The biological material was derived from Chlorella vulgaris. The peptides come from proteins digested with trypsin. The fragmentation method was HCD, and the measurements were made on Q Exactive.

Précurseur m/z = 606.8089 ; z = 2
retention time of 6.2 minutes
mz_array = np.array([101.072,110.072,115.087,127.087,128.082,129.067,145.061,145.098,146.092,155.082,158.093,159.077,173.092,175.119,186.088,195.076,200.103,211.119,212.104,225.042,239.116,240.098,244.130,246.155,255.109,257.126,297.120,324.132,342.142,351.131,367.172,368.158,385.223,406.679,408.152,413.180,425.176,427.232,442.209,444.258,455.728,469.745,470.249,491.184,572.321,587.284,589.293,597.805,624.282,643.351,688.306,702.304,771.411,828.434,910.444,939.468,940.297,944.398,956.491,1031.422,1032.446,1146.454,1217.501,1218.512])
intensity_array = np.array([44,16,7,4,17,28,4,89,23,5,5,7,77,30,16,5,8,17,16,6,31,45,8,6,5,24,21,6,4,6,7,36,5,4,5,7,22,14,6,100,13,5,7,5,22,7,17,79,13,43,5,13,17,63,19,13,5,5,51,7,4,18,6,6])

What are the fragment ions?
| m/z | ion |
|---|---|
| 175.119 | y1 +R |
| 246.155 | y2 +A |
| 444.258 | y4 +PT |
| 572.321 | y5 +Q |
| 643.351 | y6 +A |
| 771.411 | y7 +Q |
| 828.434 | y8 +G |
| 956.491 | y9 +Q |
| 257.126 | b2 +QQ |
| 442.209 | b4 +QG |
| 158.093 | y1-17 |
| 427.232 | y4-17 |
| 939.468 | y9-17 |
| 469.745 | y9-18^2+ |
| 239.116 | b2-18 |
| 240.098 | b2-17 |
| 367.172 | b3-18 |
| 368.158 | b3-17 |
| 425.176 | b4-17 |
| 624.282 | b6-17 |
| 101.072 | a1 |
| 597.805 | parent-18^2+ |
| 186.088 | int. QG |
| 200.103 | int. QA |

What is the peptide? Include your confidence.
{"QQQGQAQPTAR": 0.99}
Likely co-fragmented peptide: TAASGGSAADSNQDSDTHK [z=3] - b2 173.092, b3 244.130, y3 385.223, y5 587.284, y6 702.304, y11 1217.501